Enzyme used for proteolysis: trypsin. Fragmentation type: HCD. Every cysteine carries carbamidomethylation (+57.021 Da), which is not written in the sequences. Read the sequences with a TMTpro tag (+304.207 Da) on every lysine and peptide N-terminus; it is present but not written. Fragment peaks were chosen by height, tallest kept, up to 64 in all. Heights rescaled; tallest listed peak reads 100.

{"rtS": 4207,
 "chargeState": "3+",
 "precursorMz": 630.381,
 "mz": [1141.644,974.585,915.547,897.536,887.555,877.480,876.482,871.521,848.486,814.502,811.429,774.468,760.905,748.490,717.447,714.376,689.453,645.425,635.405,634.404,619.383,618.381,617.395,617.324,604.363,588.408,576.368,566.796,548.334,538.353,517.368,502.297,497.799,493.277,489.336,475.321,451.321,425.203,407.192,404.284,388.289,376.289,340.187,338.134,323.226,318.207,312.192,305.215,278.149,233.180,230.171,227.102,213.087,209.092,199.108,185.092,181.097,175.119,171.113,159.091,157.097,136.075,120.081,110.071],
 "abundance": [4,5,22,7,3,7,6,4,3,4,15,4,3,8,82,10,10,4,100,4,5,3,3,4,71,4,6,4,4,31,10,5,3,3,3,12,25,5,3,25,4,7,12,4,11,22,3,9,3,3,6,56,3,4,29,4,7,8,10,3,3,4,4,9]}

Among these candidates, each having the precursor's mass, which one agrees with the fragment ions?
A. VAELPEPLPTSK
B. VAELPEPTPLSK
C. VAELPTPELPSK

VAELPTPELPSK, labeled C. Counting the matched b and y ions gives 7 for A, 9 for B and 13 for C.

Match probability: 99%
Peak annotations:
157.097 → PS-CO internal
171.113 → PT-CO internal
181.097 → PT-H2O internal
185.092 → PS internal
199.108 → PT internal
209.092 → PE-H2O internal
227.102 → PE internal
305.215 → tag ion
312.192 → LPT internal
318.207 → y3++
340.187 → ELP internal
376.289 → a1+
404.284 → b1+
425.203 → PTPE internal
451.321 → y1+
475.321 → b2+
538.353 → y2+
576.368 → a3+
604.363 → b3+
617.395 → y3-H2O+
618.381 → y3-NH3+
635.405 → y3+
689.453 → a4+
717.447 → b4+
748.490 → y4+
814.502 → b5+
887.555 → a6+
897.536 → b6-H2O+
915.547 → b6+
974.585 → y6+
1141.644 → b8+